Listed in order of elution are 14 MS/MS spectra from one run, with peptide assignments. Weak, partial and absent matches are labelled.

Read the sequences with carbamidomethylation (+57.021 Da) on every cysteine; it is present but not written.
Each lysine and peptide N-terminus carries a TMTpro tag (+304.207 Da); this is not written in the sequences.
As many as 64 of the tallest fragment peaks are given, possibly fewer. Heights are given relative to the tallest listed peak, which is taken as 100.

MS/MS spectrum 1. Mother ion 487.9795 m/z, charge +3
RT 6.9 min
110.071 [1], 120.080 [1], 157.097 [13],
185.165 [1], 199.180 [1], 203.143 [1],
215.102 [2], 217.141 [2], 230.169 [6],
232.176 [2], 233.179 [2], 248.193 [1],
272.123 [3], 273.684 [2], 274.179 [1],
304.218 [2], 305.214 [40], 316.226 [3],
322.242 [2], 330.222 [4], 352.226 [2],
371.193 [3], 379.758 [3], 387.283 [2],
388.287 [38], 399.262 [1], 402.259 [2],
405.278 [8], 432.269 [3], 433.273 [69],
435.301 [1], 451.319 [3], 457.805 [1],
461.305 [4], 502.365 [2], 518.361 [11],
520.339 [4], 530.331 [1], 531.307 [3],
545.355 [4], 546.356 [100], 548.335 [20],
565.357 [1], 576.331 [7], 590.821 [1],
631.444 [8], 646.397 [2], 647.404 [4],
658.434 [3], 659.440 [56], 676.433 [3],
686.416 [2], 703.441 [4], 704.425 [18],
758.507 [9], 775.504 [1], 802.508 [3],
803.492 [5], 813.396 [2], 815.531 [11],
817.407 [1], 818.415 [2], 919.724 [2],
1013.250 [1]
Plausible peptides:
- QLIVGVN(-nh3)K (0.75)
Peaks accounted for:
  157.097 int(VG)
  305.214 whole tag
  405.278 a1
  433.273 b1
  451.319 y1
  518.361 a2
  531.307 y2-NH3
  546.356 b2
  548.335 y2
  631.444 a3
  647.404 y3
  659.440 b3
  686.416 y4-H2O
  704.425 y4
  758.507 b4
  803.492 y5
  815.531 b5

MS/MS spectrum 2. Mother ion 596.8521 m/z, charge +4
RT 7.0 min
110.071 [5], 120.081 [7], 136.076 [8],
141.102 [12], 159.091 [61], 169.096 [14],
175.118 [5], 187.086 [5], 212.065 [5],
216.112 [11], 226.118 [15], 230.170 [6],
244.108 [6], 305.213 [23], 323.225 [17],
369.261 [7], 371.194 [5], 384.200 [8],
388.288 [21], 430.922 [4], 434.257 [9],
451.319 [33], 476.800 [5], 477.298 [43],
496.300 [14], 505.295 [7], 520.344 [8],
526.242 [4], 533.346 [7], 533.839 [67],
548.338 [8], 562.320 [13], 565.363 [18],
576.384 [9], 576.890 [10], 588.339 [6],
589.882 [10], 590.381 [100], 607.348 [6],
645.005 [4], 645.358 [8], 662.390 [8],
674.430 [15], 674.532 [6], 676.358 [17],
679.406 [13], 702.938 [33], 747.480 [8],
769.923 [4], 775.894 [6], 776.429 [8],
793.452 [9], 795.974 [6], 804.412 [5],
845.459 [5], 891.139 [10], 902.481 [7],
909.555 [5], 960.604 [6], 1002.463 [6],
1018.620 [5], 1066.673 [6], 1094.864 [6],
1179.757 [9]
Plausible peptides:
- KSELLPAGWNNNK at M+1 (0.99)
Backbone bonds with an ion: 10 of 12
Protein match: Proteasome inhibitor PI31 subunit (PSMF1, Q92530)
Taxon: Homo sapiens
Peaks accounted for:
  141.102 int(PA-CO)
  159.091 Imm-W
  169.096 int(PA)
  216.112 int(GW-CO)
  226.118 int(PAG)
  244.108 int(GW)
  305.213 whole tag
  369.261 b1++
  451.319 y1
  477.298 b3++
  526.242 int(PAGWN)
  533.839 b4++
  548.338 y2-NH3
  565.363 y2
  590.381 b5++
  674.430 b7++
  679.406 y3
  702.938 b8++
  776.429 y4-NH3
  793.452 y4
  795.974 b9++
  1066.673 b4
  1179.757 b5

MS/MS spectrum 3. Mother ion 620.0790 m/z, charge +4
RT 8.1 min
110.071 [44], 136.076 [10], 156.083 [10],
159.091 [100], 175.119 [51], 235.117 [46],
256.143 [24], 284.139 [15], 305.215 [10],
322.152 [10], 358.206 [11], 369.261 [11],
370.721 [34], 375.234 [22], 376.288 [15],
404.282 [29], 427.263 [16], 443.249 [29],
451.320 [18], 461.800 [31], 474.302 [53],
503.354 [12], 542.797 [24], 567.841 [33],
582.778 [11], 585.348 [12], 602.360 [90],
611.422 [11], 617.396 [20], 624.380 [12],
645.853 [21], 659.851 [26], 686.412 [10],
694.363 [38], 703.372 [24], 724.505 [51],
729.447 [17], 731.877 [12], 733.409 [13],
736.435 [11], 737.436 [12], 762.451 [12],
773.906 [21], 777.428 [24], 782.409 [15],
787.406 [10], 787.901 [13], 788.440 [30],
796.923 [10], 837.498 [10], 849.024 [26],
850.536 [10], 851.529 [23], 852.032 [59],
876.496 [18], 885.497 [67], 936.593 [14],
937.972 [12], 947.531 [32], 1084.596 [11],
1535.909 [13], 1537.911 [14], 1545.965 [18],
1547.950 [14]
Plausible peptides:
- VVGGCVAHPHSWPWQVSLR at M+1 (0.99)
Backbone bonds with an ion: 15 of 18
Protein match: Plasminogen (PLG, P00747)
Taxon: Homo sapiens
Peaks accounted for:
  110.071 Imm-H
  159.091 Imm-W
  175.119 y1
  235.117 int(HP)
  256.143 int(WP-CO)
  284.139 int(WP)
  305.215 whole tag
  322.152 int(PHS)
  358.206 y3-NH3
  375.234 y3
  376.288 a1
  404.282 b1
  443.249 y7++
  474.302 y4
  503.354 b2
  542.797 b8++
  602.360 y5
  617.396 b4
  659.851 b10++
  694.363 b11-H2O++
  703.372 b11++
  777.428 b5
  787.406 b12-H2O++
  787.901 b12-H2O++ iso1
  788.440 y6
  876.496 b6
  885.497 y7
  937.972 b14++
  947.531 b7
  1084.596 b8

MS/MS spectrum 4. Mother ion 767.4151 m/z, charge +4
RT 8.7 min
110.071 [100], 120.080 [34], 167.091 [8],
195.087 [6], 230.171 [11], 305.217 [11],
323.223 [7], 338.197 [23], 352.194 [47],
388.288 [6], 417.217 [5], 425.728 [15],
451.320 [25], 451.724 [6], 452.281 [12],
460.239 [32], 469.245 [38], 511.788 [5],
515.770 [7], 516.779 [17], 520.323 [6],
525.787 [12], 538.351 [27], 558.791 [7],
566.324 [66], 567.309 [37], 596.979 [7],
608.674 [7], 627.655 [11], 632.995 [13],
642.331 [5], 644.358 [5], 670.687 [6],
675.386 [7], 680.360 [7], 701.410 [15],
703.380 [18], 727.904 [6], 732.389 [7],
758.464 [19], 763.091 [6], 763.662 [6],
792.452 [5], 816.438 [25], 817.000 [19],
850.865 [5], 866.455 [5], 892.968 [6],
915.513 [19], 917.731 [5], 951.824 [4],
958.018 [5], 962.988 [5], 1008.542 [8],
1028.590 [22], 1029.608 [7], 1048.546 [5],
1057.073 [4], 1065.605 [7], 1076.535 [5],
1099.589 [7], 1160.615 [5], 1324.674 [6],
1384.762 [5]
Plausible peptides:
- FNHFSLTLNTNHGHILVDYSK at M+1 (0.99)
Backbone bonds with an ion: 14 of 20
Protein match: Glucose-6-phosphate isomerase (GPI, P06744)
Taxon: Homo sapiens
Peaks accounted for:
  110.071 Imm-H
  120.080 Imm-F
  167.091 int(HG-CO)
  195.087 int(HG)
  352.194 b3++
  417.217 b4-NH3++
  425.728 b4++
  451.320 y1
  452.281 b1
  460.239 b5-H2O++
  469.245 b5++
  516.779 b6-H2O++
  525.787 b6++
  538.351 y2
  566.324 b2
  567.309 b7-H2O++
  642.331 b14+++
  675.386 a3
  701.410 y3
  703.380 b3
  727.904 y10-H2O++
  816.438 y4
  892.968 y13-NH3++
  915.513 y5
  958.018 y14++
  962.988 b14++
  1008.542 y15++
  1028.590 y6
  1099.589 y17-H2O++

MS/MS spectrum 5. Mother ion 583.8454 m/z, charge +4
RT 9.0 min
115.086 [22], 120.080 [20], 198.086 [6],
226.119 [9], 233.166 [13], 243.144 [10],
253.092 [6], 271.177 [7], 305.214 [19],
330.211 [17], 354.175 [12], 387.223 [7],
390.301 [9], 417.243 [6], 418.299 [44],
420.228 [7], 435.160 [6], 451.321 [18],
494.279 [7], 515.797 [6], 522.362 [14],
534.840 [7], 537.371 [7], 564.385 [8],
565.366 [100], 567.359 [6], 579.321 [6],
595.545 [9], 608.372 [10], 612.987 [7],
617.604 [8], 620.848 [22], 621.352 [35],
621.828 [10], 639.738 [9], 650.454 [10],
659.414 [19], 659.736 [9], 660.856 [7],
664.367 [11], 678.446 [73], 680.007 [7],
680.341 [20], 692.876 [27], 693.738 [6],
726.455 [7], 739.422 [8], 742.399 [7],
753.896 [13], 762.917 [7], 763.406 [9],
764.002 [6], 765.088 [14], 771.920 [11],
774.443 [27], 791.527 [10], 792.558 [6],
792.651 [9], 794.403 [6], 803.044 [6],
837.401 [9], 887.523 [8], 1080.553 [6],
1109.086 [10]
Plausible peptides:
- LFIIRGSPQQIDHAK at M+1 (0.55)
- LFIIRGSPQ(deam)QIDHAK (0.20)
- LFIIRGSPQQ(deam)IDHAK (0.15)
Protein match: Far upstream element-binding protein 2 (KHSRP, Q92945)
Taxon: Homo sapiens
Peaks accounted for (first sequence):
  120.080 Imm-F
  226.119 int(PQ)
  253.092 int(DH)
  305.214 whole tag
  330.211 y3++
  354.175 int(PQQ)
  390.301 a1
  418.299 b1
  451.321 y1
  522.362 y2
  537.371 a2
  565.366 b2
  620.848 y8++
  621.352 y8++ iso1
  650.454 a3
  659.414 y3
  664.367 y9++
  678.446 b3
  692.876 y10++
  774.443 y4
  791.527 b4
  887.523 y5

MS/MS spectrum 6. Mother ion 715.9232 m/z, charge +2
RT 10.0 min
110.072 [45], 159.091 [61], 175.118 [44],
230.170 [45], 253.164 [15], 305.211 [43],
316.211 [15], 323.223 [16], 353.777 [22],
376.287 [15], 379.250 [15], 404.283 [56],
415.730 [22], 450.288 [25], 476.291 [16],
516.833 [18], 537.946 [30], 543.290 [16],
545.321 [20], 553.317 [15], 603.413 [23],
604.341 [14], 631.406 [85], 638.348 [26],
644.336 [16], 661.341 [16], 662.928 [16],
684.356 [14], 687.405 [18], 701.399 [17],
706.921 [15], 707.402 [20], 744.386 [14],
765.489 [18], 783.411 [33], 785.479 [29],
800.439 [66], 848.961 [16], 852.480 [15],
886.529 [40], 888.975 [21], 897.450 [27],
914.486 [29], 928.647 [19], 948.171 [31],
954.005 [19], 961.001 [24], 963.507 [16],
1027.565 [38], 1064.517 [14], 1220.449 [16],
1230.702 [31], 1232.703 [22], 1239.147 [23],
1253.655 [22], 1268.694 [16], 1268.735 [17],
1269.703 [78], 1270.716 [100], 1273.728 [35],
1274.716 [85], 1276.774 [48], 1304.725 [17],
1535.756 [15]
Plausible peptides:
- VLNPGTWALR (0.99)
Backbone bonds with an ion: 6 of 9
Protein match: Laminin subunit alpha-5 (LAMA5, O15230)
Taxon: Homo sapiens
Peaks accounted for:
  159.091 Imm-W
  175.118 y1
  305.211 whole tag
  376.287 a1
  404.283 b1
  545.321 y4
  603.413 a3
  631.406 b3
  706.921 precursor-H2O++
  707.402 precursor-NH3++
  783.411 y7-NH3
  785.479 b5
  800.439 y7
  886.529 b6
  897.450 y8-NH3
  914.486 y8
  1027.565 y9

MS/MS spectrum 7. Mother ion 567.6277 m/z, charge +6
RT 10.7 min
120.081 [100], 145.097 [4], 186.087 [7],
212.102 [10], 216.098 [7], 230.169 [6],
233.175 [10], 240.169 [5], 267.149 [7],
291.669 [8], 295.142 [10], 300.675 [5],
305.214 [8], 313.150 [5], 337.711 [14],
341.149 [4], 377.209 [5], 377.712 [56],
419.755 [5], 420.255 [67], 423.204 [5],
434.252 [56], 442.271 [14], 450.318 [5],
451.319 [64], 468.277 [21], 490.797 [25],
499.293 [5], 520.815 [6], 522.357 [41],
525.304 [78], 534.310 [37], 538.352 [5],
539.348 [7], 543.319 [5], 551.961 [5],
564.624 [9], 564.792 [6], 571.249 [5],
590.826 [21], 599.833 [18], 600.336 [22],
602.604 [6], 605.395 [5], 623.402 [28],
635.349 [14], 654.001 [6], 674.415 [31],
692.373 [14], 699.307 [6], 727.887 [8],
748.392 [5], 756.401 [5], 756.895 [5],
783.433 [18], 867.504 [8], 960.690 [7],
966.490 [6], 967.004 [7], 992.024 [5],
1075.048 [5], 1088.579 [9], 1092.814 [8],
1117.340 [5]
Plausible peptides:
- HTGPGILSMANAGPNTNGSQFFICTAK at M+1 (0.45)
- HTGPGILSMANAGPNTN(deam)GSQFFICTAK (0.45)
- HTGPGILSMANAGPN(deam)TNGSQFFICTAK (0.10)
Protein match: Peptidyl-prolyl cis-trans isomerase A (PPIA, P62937)
Taxon: Homo sapiens
Peaks accounted for (first sequence):
  120.081 Imm-F
  186.087 int(AN)
  212.102 int(PN)
  216.098 int(NT)
  267.149 int(FF-CO)
  291.669 b3-H2O++
  295.142 int(FF)
  300.675 b3++
  305.214 whole tag
  313.150 int(PNT)
  377.712 b5++
  423.204 int(QFF)
  434.252 b6++
  442.271 b1
  451.319 y1
  468.277 int(PGILS)
  490.797 b7++
  522.357 y2
  525.304 b2-H2O
  534.310 b8++
  543.319 b2
  564.624 precursor-NH3^6
  564.792 precursor-NH3^6 iso1
  571.249 int(PNTNGS)
  590.826 b9-H2O++
  599.833 b9++
  600.336 b3
  605.395 y3-H2O
  623.402 y3
  635.349 b10++
  692.373 b11++
  727.887 b12++
  756.401 b13++
  783.433 y4
  867.504 b6

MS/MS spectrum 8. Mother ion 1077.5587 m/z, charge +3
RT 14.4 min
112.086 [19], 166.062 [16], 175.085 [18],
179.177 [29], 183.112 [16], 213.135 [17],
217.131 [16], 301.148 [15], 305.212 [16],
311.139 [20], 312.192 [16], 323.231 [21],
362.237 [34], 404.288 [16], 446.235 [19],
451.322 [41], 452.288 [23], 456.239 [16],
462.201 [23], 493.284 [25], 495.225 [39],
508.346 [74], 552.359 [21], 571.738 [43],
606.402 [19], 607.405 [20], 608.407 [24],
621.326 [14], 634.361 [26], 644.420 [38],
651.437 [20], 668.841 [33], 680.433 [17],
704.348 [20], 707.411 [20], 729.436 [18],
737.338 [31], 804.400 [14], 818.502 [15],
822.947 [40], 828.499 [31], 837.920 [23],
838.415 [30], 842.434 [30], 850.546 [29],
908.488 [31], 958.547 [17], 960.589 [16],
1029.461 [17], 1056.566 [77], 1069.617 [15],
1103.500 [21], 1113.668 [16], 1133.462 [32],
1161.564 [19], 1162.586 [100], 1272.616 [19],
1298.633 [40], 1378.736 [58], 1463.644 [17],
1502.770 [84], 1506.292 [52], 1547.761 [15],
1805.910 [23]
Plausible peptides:
- LYFVMEYVN(deam)GGDLM(ox)YHIQQVGK at M+1 (0.15)
- LYFVMEYVNGGDLM(ox)YHIQQVGK at M+2 (0.15)
Peaks accounted for (first sequence):
  451.322 y1
  508.346 y2
  607.405 y3
  608.407 y3 iso1
  958.547 b5
  1113.668 y7

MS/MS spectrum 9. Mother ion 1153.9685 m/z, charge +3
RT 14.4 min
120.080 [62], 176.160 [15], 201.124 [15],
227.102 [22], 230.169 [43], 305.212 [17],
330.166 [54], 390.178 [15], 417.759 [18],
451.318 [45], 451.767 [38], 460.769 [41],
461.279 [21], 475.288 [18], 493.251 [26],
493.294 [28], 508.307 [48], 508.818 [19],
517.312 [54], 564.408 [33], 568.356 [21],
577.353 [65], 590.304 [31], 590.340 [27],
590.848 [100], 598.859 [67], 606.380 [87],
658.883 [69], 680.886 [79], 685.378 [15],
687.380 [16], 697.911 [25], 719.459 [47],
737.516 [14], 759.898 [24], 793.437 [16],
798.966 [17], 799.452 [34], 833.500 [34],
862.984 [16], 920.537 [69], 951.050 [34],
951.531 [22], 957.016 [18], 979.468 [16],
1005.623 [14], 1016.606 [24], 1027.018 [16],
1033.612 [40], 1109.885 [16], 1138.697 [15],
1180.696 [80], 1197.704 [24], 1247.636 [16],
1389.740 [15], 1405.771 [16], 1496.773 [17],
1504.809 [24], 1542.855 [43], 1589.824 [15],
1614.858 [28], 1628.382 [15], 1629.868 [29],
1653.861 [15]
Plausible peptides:
- STLINSLFLTDLYSPEYPGPSHRIK at M+3 (0.90)
Backbone bonds with an ion: 9 of 24
Protein match: Septin-7 (SEPTIN7, Q16181)
Taxon: Homo sapiens
Peaks accounted for:
  120.080 Imm-F
  305.212 whole tag
  330.166 int(LTD)
  451.318 y1
  461.279 int(SLFL)
  475.288 b2-H2O
  493.294 b2
  564.408 y2
  606.380 b3
  719.459 b4
  833.500 b5
  920.537 b6
  1005.623 a7
  1016.606 b7-NH3
  1033.612 b7
  1180.696 b8

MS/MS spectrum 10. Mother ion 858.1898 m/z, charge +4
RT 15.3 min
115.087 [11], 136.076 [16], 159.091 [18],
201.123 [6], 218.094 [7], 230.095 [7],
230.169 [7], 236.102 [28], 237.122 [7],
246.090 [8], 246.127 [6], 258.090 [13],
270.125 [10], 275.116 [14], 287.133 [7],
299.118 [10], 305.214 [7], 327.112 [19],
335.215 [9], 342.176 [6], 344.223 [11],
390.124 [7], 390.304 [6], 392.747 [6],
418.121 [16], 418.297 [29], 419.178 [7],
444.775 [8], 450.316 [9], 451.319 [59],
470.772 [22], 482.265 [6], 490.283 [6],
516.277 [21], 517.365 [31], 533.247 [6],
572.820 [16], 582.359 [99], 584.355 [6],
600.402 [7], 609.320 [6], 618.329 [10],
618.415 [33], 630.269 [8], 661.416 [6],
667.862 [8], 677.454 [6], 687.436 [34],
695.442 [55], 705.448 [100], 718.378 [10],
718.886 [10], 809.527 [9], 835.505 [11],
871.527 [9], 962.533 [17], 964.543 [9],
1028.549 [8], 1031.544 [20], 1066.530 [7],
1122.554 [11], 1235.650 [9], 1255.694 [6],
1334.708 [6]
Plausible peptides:
- LVTSPCCIVTSTYGWTAN(deam)MERIMK at M+2 (0.85)
- LVTSPCCIVTSTYGWTANMERIMK at M+3 (0.05)
Backbone bonds with an ion: 11 of 23
Protein match: Heat shock protein HSP 90-alpha (HSP90AA1, P07900)
Taxon: Homo sapiens
Peaks accounted for (first sequence):
  136.076 Imm-Y
  159.091 Imm-W
  201.123 int(VT)
  230.095 int(PC-CO)
  258.090 int(PC)
  305.214 whole tag
  390.304 a1
  418.121 int(PCC)
  418.297 b1
  451.319 y1
  517.365 b2
  582.359 y2
  600.402 b3-H2O
  618.415 b3
  630.269 int(PCCIV)
  677.454 a4
  687.436 b4-H2O
  695.442 y3
  705.448 b4
  962.533 b6
  1122.554 b7
  1235.650 b8
  1334.708 b9

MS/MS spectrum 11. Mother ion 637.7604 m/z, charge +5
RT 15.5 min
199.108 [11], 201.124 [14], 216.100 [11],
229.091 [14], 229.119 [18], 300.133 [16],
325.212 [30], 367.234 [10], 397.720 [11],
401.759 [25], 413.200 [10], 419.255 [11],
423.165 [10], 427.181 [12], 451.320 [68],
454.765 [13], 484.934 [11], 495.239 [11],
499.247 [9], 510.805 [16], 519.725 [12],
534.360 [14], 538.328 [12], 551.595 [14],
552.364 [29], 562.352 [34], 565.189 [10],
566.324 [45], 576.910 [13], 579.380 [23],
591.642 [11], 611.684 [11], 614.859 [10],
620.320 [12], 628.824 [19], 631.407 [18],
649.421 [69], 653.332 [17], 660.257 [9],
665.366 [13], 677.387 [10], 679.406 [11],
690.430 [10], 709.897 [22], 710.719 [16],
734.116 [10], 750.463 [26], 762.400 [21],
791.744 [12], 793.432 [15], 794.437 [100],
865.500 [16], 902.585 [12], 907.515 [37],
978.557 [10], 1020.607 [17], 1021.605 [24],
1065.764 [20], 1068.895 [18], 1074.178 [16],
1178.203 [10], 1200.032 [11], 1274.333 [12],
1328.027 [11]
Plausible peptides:
- FGGIDILVNNASAISLTNTLDTPTK at M+1 (0.90)
Backbone bonds with an ion: 10 of 24
Protein match: Hydroxysteroid dehydrogenase-like protein 2 (HSDL2, Q6YN16)
Taxon: Homo sapiens
Peaks accounted for:
  199.108 int(TP)
  201.124 int(IS)
  229.091 int(NN)
  229.119 int(ID)
  325.212 y3++
  451.320 y1
  534.360 y2-H2O
  538.328 a3
  552.364 y2
  566.324 b3
  631.407 y3-H2O
  649.421 y3
  679.406 b4
  750.463 y4
  794.437 b5
  865.500 y5
  907.515 b6
  1020.607 b7
  1021.605 b7 iso1

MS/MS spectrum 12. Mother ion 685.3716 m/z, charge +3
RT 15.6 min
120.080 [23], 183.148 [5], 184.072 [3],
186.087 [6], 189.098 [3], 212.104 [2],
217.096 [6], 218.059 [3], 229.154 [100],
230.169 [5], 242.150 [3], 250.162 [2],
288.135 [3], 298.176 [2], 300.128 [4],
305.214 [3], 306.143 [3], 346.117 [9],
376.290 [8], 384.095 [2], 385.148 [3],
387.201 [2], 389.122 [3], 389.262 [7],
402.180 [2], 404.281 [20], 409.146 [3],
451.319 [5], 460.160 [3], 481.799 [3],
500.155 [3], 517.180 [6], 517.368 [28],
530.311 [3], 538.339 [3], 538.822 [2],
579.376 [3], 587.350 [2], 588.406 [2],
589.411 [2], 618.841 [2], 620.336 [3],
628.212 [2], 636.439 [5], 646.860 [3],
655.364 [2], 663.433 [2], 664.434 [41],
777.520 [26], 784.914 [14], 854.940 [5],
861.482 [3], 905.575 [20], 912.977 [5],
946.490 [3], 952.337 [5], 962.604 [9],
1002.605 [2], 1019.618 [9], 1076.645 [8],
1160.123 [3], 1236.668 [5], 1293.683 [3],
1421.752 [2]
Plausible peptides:
- VIFLQGGGCGQFSAVPL (0.99)
Backbone bonds with an ion: 12 of 16
Protein match: Phosphoserine aminotransferase (PSAT1, Q9Y617)
Taxon: Homo sapiens
Peaks accounted for:
  120.080 Imm-F
  186.087 int(QG)
  218.059 int(GC)
  229.154 y2
  242.150 int(LQ)
  288.135 int(FSA-H2O)
  300.128 int(QGGG)
  305.214 whole tag
  306.143 int(FSA)
  346.117 int(CGQ)
  376.290 a1
  404.281 b1
  517.368 b2
  636.439 a3
  664.434 b3
  777.520 b4
  905.575 b5
  962.604 b6
  1002.605 b7-NH3
  1019.618 b7
  1076.645 b8
  1236.668 b9
  1293.683 b10
  1421.752 b11

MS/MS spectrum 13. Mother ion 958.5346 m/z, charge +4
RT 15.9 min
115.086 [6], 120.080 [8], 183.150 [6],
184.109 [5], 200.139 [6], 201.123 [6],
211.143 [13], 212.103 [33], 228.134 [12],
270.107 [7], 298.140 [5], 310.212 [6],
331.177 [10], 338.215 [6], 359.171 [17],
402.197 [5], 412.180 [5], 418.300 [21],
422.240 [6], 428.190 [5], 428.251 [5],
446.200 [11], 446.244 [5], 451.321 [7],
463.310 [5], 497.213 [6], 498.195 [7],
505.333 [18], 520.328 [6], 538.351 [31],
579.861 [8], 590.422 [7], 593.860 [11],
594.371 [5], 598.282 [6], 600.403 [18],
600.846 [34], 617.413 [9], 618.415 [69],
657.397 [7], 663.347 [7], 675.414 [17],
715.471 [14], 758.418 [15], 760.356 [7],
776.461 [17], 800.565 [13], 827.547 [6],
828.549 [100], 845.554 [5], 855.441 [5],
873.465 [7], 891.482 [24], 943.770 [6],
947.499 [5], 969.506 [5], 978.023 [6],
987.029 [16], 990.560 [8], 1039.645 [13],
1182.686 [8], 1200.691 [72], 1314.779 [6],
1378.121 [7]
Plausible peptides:
- ISLPLPNFSSLN(deam)LRETNLDSLPLVDTHSK at M+1 (0.60)
- ISLPLPNFSSLNLRETN(deam)LDSLPLVDTHSK at M+1 (0.20)
- ISLPLPNFSSLNLRETNLDSLPLVDTHSK at M+2 (0.05)
Protein match: Vimentin (VIM, P08670)
Taxon: Homo sapiens
Peaks accounted for (first sequence):
  120.080 Imm-F
  183.150 int(LP-CO)
  184.109 int(PN-CO)
  200.139 int(NL-CO)
  201.123 int(SL)
  211.143 int(LP)
  212.103 int(PN)
  228.134 int(NL)
  310.212 int(PLV)
  338.215 y3++
  359.171 int(PNF)
  418.300 b1
  422.240 int(PLPN)
  446.200 int(PNFS)
  446.244 y5++
  451.321 y1
  505.333 b2
  538.351 y2
  590.422 a3
  600.403 b3-H2O
  600.846 y8++
  618.415 b3
  657.397 y9++
  663.347 int(PLVDTH)
  675.414 y3
  715.471 b4
  758.418 y11++
  776.461 y4
  828.549 b5
  873.465 y5-H2O
  891.482 y5
  978.023 y15-H2O++
  987.029 y15++
  990.560 y6
  1039.645 b7
  1182.686 y8-H2O
  1200.691 y8

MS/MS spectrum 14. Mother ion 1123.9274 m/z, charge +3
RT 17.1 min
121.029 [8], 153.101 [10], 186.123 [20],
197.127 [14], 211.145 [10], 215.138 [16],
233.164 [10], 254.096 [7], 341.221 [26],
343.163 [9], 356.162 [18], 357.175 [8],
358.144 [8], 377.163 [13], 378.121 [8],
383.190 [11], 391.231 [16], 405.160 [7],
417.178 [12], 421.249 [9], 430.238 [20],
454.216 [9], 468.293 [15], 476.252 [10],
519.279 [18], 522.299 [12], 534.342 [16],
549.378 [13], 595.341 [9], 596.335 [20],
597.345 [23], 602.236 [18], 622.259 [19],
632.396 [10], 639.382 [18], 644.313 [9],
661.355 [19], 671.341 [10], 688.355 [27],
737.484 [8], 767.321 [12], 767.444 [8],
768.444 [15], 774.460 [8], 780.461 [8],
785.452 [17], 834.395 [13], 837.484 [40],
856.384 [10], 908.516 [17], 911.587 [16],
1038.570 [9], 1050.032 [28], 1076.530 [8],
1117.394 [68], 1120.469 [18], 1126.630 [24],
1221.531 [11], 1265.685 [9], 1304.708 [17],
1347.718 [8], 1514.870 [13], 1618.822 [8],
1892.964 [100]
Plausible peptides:
- YQALGAELNVLPFCSQFIPMEIISAPR at M+1 (0.85)
- YQALGAELN(deam)VLPFCSQFIPMEIISAPR (0.05)
Backbone bonds with an ion: 8 of 26
Protein match: Cytosolic 10-formyltetrahydrofolate dehydrogenase (ALDH1L1, O75891)
Taxon: Homo sapiens
Peaks accounted for (first sequence):
  357.175 int(ELN)
  358.144 int(PME)
  405.160 int(PFC)
  430.238 y4
  476.252 int(SQFI)
  596.335 b2
  639.382 a3
  671.341 int(PMEIIS)
  767.321 int(PFCSQF)
  767.444 y7-H2O
  768.444 y7-H2O iso1
  780.461 b4
  785.452 y7
  837.484 b5
  908.516 b6
  1126.630 y10
  1892.964 y16

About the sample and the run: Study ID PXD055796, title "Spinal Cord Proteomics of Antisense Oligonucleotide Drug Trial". The sample was prepared from Homo sapiens. Experimental condition: run type: fraction series; material: spinal cord tissue; extract: high-pH reversed-phase peptide fraction; fraction: 28. Digestion was done with trypsin. Instrument = Orbitrap Astral; fragmentation = HCD.